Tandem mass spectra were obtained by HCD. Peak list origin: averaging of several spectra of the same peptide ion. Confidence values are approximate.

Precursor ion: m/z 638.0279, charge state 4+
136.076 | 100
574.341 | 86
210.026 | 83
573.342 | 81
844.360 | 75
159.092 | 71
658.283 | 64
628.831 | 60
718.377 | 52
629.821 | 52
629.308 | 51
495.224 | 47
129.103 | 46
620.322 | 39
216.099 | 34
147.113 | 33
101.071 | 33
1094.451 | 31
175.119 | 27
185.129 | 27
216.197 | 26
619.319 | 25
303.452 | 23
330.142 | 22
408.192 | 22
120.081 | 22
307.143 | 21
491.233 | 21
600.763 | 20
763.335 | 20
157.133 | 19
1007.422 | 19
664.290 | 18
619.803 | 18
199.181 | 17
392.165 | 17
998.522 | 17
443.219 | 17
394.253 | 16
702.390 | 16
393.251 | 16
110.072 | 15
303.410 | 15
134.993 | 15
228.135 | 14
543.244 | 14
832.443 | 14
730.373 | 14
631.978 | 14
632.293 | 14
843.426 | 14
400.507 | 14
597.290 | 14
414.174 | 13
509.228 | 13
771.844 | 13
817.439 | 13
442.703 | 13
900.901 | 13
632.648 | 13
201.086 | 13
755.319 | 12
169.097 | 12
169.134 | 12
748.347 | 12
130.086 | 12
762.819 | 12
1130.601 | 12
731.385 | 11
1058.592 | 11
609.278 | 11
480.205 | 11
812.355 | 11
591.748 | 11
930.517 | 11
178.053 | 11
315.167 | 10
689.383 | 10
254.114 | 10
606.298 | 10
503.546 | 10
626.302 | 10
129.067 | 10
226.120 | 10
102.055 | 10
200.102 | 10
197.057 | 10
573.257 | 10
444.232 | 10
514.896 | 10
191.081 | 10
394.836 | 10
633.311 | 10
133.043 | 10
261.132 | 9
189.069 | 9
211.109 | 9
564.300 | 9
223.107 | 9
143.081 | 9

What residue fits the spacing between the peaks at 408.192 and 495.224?
Between the peaks lies a gap of 87.032, matching serine (S), for which the residue mass is 87.032.

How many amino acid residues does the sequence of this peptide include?
The peptide is 21 residues long.

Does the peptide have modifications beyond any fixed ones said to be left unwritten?
Yes, it has carbamidomethylation on C20.

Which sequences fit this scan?
GGKHENFNSNNQQSYWYSTC(cam)K
Chance of being right: 99%
Lower-ranked matches: none found

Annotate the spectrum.
101.07 [Imm-Q]; 102.06 [Imm-E]; 110.07 [Imm-H]; 120.08 [Imm-F]; 129.10 [y(1)-H2O]; 130.09 [y(1)-NH3]; 133.04 [Imm-C(cam)]; 136.08 [Imm-Y]; 147.11 [y(1)]; 159.09 [Imm-W]; 226.12 [b(3)-NH3]; 307.14 [y(2)]; 400.51 [b(11)(3+)]; 408.19 [y(3)]; 414.17 [y(6)-NH3(2+)]; 442.70 [b(8)(2+)]; 491.23 [b(5)-H2O]; 495.22 [y(4)]; 514.90 [b(14)(3+)]; 543.24 [b(10)(2+)]; 591.75 [b(11)-NH3(2+)]; 658.28 [y(5)]; 664.29 [b(12)(2+)]; 762.82 [b(14)-H2O(2+)]; 763.34 [b(14)-NH3(2+)]; 771.84 [b(14)(2+)]; 812.36 [y(19)(3+)]; 844.36 [y(6)]; 1007.42 [y(7)]; 1094.45 [y(8)]

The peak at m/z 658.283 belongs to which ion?
m/z 658.283 is assigned as y(5), that is, the last 5 residues (YSTCK), charge 1+.